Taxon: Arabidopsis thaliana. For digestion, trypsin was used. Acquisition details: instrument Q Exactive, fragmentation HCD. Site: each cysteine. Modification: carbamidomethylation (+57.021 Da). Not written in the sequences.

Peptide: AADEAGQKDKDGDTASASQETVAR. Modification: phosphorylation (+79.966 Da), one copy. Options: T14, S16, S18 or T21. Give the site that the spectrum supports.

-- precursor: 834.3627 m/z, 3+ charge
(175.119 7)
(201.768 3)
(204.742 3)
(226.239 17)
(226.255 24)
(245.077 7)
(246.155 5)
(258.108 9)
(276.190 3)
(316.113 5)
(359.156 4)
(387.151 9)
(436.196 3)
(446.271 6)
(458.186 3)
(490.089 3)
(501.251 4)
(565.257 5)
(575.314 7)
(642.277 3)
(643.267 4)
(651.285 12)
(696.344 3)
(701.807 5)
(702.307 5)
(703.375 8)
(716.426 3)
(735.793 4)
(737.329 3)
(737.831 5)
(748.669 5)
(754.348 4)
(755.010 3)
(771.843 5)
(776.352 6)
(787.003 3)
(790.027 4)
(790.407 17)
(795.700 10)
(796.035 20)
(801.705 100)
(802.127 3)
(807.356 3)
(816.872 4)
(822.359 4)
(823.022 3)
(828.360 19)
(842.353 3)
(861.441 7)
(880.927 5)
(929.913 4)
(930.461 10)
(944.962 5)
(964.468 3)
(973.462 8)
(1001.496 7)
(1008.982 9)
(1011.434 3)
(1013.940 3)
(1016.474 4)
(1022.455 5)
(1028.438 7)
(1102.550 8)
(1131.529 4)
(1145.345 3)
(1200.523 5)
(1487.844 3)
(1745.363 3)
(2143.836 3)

b14++ at 701.807, b15++ at 737.329 and y9+ at 1028.438 will fit S16 but will not fit T14. y7+ at 790.407 and y8+ at 861.441 can be explained by S16 but not by S18. y6+ at 703.375, y7+ at 790.407 and y8+ at 861.441 can be explained by S16 but not by T21. The site is S16, and the peptide is written AADEAGQKDKDGDTAS[+79.9663]ASQETVAR.

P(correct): 0.99
Peak labels: 801.71 parent-H3PO4+++ | 828.36 parent-H2O+++ | 790.41 y7+ | 651.29 b13++ | 930.46 y9-H3PO4+ | 1008.98 y20-H3PO4++ | 387.15 b4+ | 258.11 b3+ | 703.38 y6+ | 973.46 y19-H3PO4++ | 1102.55 y11-H3PO4+ | 1028.44 y9+ | 861.44 y8+ | 1001.50 y10-H3PO4+ | 175.12 y1+ | 575.31 y5+ | 245.08 internal DE | 446.27 y4+ | 880.93 y17-H3PO4++ | 565.26 b11++ | 246.16 y2+ | 737.83 b15++ isotope | 1022.46 y19++ | 702.31 b14++ isotope | 1200.52 y11+ | 316.11 internal ADE | 944.96 y18-H3PO4++ | 771.84 b16-H3PO4++ | 701.81 b14++ | 643.27 b7+ | 501.25 y10-H3PO4++ | 359.16 a4+ | 816.87 y16-H3PO4++ | 929.91 y17++ | 735.79 y14-NH3++ | 458.19 b5+ | 737.33 b15++ | 807.36 b17-H3PO4++ | 642.28 b13-H2O++ | 1013.94 y19-NH3++ | 787.00 y22+++